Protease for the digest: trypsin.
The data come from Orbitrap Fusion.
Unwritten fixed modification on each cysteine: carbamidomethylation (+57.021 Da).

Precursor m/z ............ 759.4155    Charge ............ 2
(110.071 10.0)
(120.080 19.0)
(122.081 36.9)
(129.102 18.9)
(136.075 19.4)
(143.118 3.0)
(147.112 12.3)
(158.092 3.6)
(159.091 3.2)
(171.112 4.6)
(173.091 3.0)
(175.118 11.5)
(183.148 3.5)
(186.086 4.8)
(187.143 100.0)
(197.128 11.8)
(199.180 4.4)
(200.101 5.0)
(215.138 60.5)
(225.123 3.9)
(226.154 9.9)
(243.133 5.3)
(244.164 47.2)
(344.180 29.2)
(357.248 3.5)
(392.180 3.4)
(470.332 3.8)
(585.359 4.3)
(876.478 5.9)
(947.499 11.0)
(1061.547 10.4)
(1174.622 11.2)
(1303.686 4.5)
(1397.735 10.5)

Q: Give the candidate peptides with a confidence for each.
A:
* TLELNAQYDLLPK	99%

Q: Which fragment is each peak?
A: 129.102: y1-H2O, 136.075: Imm-Y, 147.112: y1, 158.092: NA-CO internal, 186.086: NA internal, 187.143: a2, 197.128: b2-H2O, 200.101: AQ internal, 215.138: b2, 225.123: LE-H2O internal, 226.154: y2-H2O, 243.133: LE internal, 244.164: y2, 344.180: b3, 357.248: y3, 392.180: YDL internal, 470.332: y4, 585.359: y5, 876.478: y7, 1303.686: y11

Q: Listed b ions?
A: b2 and b3.